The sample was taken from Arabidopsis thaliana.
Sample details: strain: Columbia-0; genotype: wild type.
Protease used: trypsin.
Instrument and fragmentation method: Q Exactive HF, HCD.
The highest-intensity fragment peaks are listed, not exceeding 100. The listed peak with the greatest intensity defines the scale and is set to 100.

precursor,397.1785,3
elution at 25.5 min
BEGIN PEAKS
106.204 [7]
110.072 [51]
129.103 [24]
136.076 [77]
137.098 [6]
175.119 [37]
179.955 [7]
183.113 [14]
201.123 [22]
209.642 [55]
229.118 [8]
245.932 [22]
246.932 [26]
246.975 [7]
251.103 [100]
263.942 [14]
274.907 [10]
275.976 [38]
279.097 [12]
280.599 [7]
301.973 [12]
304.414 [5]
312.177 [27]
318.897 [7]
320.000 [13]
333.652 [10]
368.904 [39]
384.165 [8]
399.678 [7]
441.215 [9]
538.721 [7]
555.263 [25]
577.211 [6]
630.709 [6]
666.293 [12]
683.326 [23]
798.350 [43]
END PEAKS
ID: LDYDQNEHR
Confidence: 99%
Other candidates: none
Modifications: none
Elemental formula: C49H72N16O19
Calculated mass: 1188.5160 Da
Mass error: -1.9 ppm
Share of listed intensity explained: 59%
Bonds covered: 8 of 8
Observed mass: 1188.514 Da
Residues the ladder does not order: none
Matched peaks:
m/z 110.072: imm(H)
m/z 136.076: imm(Y)
m/z 175.119: y1
m/z 201.123: a2
m/z 229.118: b2
m/z 251.103: int. DY-CO
m/z 279.097: int. DY
m/z 312.177: y2
m/z 333.652: y5-NH3²⁺
m/z 399.678: y6²⁺
m/z 441.215: y3
m/z 538.721: y8²⁺
m/z 555.263: y4
m/z 666.293: y5-NH3
m/z 683.326: y5
m/z 798.350: y6